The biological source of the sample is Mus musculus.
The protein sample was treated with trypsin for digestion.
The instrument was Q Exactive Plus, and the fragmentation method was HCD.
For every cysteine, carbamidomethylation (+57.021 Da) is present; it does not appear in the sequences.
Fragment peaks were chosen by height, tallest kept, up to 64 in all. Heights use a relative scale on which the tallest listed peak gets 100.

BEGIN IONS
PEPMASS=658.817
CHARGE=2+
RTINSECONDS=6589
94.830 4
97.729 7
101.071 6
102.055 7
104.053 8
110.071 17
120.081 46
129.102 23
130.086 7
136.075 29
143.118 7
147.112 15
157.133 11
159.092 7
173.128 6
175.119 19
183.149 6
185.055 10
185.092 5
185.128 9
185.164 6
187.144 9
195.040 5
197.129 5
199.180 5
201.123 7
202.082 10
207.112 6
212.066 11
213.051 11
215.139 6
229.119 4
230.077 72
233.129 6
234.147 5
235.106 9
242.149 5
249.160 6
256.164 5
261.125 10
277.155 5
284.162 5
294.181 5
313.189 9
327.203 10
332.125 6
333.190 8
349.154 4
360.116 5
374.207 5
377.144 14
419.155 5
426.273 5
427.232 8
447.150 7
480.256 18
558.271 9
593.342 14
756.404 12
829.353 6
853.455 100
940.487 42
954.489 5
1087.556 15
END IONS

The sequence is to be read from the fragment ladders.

Neutral precursor mass: 1315.619 Da, from m/z 658.817 at charge 2+.

y ladder (C-terminus first), start = water + proton (19.018):
y1 175.119: +156.101 = R
y3 333.190: +158.071 = a gap that fits A + S, or G + T (order open)
y4 480.256: +147.066 = F
y5 593.342: +113.086 = L/I
y6 756.404: +163.062 = Y
y7 853.455: +97.051 = P
y8 940.487: +87.032 = S
y9 1087.556: +147.069 = F
Intact peptide (MH+) less the final y ion: 229.07 = a gap that fits D + N (order open)

b ions, from the N-terminus, starting at a proton (1.007):
b2 230.077: +229.070 = a gap that fits D + N (order open)
b3 377.144: +147.067 = F

Sequence with mass gaps: [gap 229.070]FSPYLF[gap 158.071]R. Read L as L or I.

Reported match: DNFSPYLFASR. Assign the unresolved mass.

- DN: calculated 229.070, observed 229.070
- AS: calculated 158.069, observed 158.071
Calculated mass 1315.620 Da; observed 1315.619 Da.

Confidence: 99%
Peaks accounted for: 120.081: imm(F) | 136.075: imm(Y) | 175.119: y1 | 185.092: int. SP | 202.082: a2 | 207.112: int. FS-CO | 212.066: b2-H2O | 213.051: b2-NH3 | 230.077: b2 | 233.129: int. PY-CO | 235.106: int. FS | 249.160: int. YL-CO | 261.125: int. PY | 277.155: int. YL | 333.190: y3 | 349.154: a3 | 360.116: b3-NH3 | 374.207: int. PYL | 377.144: b3 | 427.232: y7^2 | 447.150: b4-NH3 | 480.256: y4 | 593.342: y5 | 756.404: y6 | 853.455: y7 | 940.487: y8 | 1087.556: y9